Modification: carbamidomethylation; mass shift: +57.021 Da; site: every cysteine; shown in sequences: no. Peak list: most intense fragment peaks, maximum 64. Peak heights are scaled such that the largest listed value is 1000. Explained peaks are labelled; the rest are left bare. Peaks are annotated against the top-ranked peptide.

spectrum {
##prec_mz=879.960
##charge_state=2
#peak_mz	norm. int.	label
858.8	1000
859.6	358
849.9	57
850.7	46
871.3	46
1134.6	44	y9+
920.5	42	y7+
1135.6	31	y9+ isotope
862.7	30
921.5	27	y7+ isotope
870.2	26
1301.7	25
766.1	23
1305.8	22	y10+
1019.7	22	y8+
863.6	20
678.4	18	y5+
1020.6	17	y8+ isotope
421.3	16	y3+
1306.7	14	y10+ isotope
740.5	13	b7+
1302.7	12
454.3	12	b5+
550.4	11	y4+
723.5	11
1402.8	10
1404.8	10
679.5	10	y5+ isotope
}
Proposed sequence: PGVTVK[Carbamyl]DVNQQEFVR [40%]; else another sequence or form [60%]

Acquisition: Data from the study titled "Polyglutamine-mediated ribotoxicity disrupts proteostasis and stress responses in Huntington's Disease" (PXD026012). The study covers Homo sapiens and Mus musculus. The proteins underwent trypsin digestion. Fragments were measured at unit resolution, so match them within 0.5 m/z.